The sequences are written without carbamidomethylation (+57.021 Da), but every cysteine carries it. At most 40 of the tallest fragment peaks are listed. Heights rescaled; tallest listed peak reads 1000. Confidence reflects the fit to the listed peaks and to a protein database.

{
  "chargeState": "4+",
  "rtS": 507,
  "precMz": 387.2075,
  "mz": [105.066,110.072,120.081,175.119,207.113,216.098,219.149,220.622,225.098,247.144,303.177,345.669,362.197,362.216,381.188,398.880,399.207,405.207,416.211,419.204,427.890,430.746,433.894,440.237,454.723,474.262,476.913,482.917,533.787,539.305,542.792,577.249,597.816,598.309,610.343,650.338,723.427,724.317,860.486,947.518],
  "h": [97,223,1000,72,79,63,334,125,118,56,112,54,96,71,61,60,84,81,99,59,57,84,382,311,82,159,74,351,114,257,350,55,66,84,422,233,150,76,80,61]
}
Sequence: VFSQHSHLAVHQR (99%)
Intensity explained: 84%
Bond coverage: 11 of 12
Protein: Zinc finger protein 841 (ZNF841, Q6ZN19)
Residues: 377-389
Species: Homo sapiens
Peak assignments:
mz,ion
175.119,y1+
303.177,y2+
440.237,y3+
220.622,y3++
539.305,y4+
610.343,y5+
723.427,y6+
362.216,y6++
860.486,y7+
430.746,y7++
947.518,y8+
474.262,y8++
542.792,y9++
362.197,y9+++
650.338,y11++
433.894,y11+++
482.917,y12+++
247.144,b2+
533.787,y9-H2O++
597.816,y10-H2O++
598.309,y10-NH3++
219.149,a2+
216.098,int(SQ)
225.098,int(HS)
110.072,imm H
120.081,imm F

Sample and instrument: Origin (species): Homo sapiens. Experimental condition: strain: U2OS; material: cells; method: Q Exactive HF; fraction: F6. Enzyme used for proteolysis: trypsin. MS2 fragmentation method: HCD.